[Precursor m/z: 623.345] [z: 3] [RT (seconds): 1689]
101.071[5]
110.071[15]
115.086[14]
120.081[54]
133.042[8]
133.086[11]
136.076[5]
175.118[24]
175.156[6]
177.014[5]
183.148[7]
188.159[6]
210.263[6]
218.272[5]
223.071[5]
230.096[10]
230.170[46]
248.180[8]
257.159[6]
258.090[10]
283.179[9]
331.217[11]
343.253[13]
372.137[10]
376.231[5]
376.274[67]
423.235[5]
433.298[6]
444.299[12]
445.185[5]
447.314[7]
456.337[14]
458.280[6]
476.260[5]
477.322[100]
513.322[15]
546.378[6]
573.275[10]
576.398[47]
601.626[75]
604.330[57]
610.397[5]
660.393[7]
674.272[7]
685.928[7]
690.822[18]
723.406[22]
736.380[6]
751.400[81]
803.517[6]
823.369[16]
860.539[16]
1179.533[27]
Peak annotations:
376.274	y1
477.322	y2
803.517	y6
860.539	y7
331.217	b1
444.299	b2
604.330	b3
751.400	b4
723.406	a4
230.096	internal PC(+57.02)-CO
258.090	internal PC(+57.02)
120.081	imm F
133.042	imm C(cam)
230.170	whole tag
First choice: (+229.16)-TLC(+57.02)FPC(+57.02)GGGLVTK(+229.16) [0.99]
Mods: a TMT 6/10/11-plex tag on the N-terminus, carbamidomethylation on C3, carbamidomethylation on C6 and a TMT 6/10/11-plex tag on K13 | Molecular formula: C77[13C]8H140N18[15N]2O22S2 | Calculated monoisotopic mass: 1867.0102 Da | Bonds covered: 8 of 12 | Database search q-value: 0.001 | From protein: Signal peptide, CUB domain and EGF like domain containing 1 (SCUBE1, A0A8V0YFI3) | Protein's organism: Gallus gallus | Observed mass: 1867.013 Da

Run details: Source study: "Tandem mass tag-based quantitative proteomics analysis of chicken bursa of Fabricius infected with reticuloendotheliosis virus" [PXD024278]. Biological source: Gallus gallus. The proteins had been digested by trypsin. Instrument = Q Exactive Plus; fragmentation = HCD.